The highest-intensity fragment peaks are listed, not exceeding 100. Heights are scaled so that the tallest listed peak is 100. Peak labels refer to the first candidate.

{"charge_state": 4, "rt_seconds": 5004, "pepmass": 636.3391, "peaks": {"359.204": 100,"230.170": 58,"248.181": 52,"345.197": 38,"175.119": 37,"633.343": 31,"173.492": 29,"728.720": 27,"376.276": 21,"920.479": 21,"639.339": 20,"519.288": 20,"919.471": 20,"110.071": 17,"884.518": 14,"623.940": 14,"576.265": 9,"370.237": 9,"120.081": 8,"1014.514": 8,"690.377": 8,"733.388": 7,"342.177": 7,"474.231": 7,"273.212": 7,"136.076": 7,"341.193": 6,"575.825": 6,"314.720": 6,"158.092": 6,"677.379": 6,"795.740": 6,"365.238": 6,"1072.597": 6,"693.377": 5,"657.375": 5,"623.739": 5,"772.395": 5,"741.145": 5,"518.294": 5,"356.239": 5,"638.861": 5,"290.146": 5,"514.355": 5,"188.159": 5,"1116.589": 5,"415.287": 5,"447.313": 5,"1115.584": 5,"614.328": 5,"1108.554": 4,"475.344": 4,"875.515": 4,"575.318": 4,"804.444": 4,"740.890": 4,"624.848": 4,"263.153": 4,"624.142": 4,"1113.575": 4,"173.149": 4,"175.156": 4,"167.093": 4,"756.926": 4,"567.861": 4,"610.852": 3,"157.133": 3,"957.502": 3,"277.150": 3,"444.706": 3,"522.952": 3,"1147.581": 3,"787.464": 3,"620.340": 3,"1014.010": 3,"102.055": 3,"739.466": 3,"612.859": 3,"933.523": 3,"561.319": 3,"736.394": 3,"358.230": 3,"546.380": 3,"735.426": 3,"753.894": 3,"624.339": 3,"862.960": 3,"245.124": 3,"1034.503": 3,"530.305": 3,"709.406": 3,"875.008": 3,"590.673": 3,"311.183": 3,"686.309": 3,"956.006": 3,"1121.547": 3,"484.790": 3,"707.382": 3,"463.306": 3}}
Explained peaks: immonium F at 120.081 | immonium Y at 136.076 | y1-17 at 158.092 | y1 at 175.119 | tag ion at 230.170 | y2-17 at 245.124 | y3-18 at 341.193 | y3-17 at 342.177 | b1 at 345.197 | y3 at 359.204 | y4 at 474.231 | b5(2+) at 519.288 | b6(2+) at 575.825 | b9(3+) at 590.673 | b7-18(2+) at 624.339 | b7(2+) at 633.343 | y9(2+) at 639.339 | internal K[TMT6plex]SPD at 657.375 | y6 at 686.309 | b12(3+) at 690.377 | internal GK[TMT6plex]YD at 693.377 | b13(3+) at 728.720 | y15(3+) at 733.388 | y8-17 at 1113.575
Call: [TMT6plex]-N[Deamidated]GK[TMT6plex]YDLDFK[TMT6plex]SPDDPSR - 0.98
PTMs: a TMT 6/10/11-plex tag on the N-terminus, deamidation on N1, a TMT 6/10/11-plex tag on K3 and a TMT 6/10/11-plex tag on K9; Calculated mass: 2541.3320 Da; Intensity explained: 47%; Backbone bonds with an ion: 9 of 15; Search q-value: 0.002; Measured neutral mass: 2541.327 Da; Order taken from the database: G2-D5, F8-K9, P11-D12, P14-S15

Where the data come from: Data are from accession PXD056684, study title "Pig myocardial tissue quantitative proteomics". Organism(s): Sus scrofa domesticus. Sample details: strain: Large White; material: myocardial tissue. Cleavage enzyme: trypsin. Acquisition: HCD on Orbitrap Fusion.